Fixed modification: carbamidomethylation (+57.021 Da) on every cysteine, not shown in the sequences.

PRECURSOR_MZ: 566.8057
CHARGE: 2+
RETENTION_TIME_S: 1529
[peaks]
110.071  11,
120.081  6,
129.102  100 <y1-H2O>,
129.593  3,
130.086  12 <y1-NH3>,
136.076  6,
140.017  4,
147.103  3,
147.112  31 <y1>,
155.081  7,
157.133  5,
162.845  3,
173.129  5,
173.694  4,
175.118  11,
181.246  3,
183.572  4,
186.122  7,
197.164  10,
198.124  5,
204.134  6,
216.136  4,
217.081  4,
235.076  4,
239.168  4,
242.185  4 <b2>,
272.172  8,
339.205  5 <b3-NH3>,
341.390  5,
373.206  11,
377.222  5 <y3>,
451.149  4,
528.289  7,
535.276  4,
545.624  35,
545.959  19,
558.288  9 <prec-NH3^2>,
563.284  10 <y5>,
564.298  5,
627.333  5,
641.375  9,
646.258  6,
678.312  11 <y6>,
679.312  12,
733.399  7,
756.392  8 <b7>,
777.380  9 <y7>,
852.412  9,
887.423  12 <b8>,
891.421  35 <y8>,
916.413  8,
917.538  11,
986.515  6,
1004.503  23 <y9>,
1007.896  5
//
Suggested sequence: KINVDGEMVK, 99%
Monoisotopic mass: 1131.5958 Da
Error: +0.9 ppm
Intensity explained: 48%
Bond coverage: 8 of 9
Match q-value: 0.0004
Measured neutral mass: 1131.597 Da
Order taken from the database: G6-E7

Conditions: The proteins were cleaved with trypsin. These spectra were measured on Orbitrap Fusion Lumos.